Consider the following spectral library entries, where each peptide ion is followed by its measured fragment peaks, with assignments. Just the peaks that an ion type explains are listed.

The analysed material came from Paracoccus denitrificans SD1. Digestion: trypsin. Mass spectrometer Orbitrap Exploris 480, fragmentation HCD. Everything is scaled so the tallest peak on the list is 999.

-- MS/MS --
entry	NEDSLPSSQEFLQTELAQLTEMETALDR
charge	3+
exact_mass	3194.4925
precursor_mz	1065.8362
质荷比, 相对强度, 归属
226.081, 64, b2-H2O
231.097, 187, TE internal
244.093, 481, b2
290.146, 255, y2
313.186, 68, LAQ internal
344.181, 82, TEL internal
359.118, 332, b3
400.182, 71, PSSQ internal
403.229, 356, y3
428.142, 604, b4-H2O
446.151, 539, b4
474.266, 194, y4
529.225, 279, PSSQE internal
531.238, 269, a5
541.226, 703, b5-H2O
559.237, 631, b5
575.314, 433, y5
644.813, 78, y11-H2O++
676.296, 157, PSSQEF internal
704.356, 457, y6
835.396, 808, y7
946.423, 83, y8-H2O
964.442, 738, y8
1087.461, 146, b10
1178.572, 999, y10
1234.520, 262, b11
1289.610, 215, y11-NH3
1306.632, 747, y11
1319.138, 211, y23++
1347.614, 263, b12
1359.654, 65, y12-H2O
1377.664, 783, y12
1490.759, 275, y13
1705.752, 85, b15
1720.836, 272, y15
Reliability: 99%

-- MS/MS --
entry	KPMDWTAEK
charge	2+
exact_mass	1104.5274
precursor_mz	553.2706
质荷比, 相对强度, 归属
84.045, 101, Imm-E-H2O
84.081, 999, Imm-K-NH3
101.108, 88, a1
102.055, 99, Imm-E
104.053, 34, Imm-M
129.102, 430, y1-H2O
130.086, 155, y1-NH3
147.113, 236, y1
226.155, 52, b2
258.144, 92, y2-H2O
276.155, 52, y2
339.185, 17, b3-H2O
344.126, 45, PMD internal
347.192, 46, y3
448.239, 44, y4
472.223, 30, b4
489.222, 168, y8++
530.207, 18, PMDW internal
544.265, 59, parent-H2O++
544.761, 134, parent-NH3++
634.317, 75, y5
749.347, 83, y6
830.385, 58, b7
880.382, 124, y7
959.424, 45, b8
977.439, 370, y8
Reliability: 99%

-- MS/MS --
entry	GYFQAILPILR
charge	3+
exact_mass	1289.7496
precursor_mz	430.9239
质荷比, 相对强度, 归属
120.081, 284, Imm-F
136.076, 231, Imm-Y
175.119, 163, y1
183.149, 49, LP-CO internal
193.097, 330, a2
200.103, 23, QA internal
211.144, 93, LP internal
221.091, 51, b2
249.674, 400, y4++
271.176, 28, y2-NH3
276.133, 201, FQ internal
288.203, 115, y2
347.172, 52, FQA internal
401.287, 114, y3
439.195, 48, YFQ internal
481.314, 34, y4-NH3
498.340, 999, y4
539.260, 30, a5
550.233, 27, b5-NH3
567.258, 184, b5
611.424, 144, y5
724.512, 36, y6
795.542, 132, y7
Reliability: 99%

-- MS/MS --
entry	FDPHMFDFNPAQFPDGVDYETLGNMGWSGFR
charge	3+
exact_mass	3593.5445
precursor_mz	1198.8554
质荷比, 相对强度, 归属
270.108, 122, PDG internal
297.155, 380, PAQ internal
369.176, 148, PDGV internal
379.209, 143, y3
444.225, 127, PAQF internal
466.244, 251, y4
484.204, 289, PDGVD internal
497.215, 64, b4
576.233, 48, b9++
624.763, 55, b10++
628.252, 227, b5
652.320, 56, y5
660.279, 59, b11++
709.339, 408, y6
775.324, 201, b6
840.378, 220, y7
872.343, 54, b7-H2O
954.416, 208, y8
1000.945, 267, y18++
1011.446, 999, y9
1037.418, 155, b8
1074.475, 364, y19++
1124.531, 374, y10
1134.439, 125, b9-NH3
1151.458, 736, b9
1225.579, 586, y11
1319.552, 239, b11
1337.593, 104, y12-NH3
1354.625, 354, y12
1447.611, 346, b12
1517.686, 367, y13
1594.676, 335, b13
1632.711, 512, y14
1788.814, 227, y16
1903.840, 100, y17
1983.849, 62, y18-NH3
2000.891, 799, y18
2147.961, 208, y19
Reliability: 99%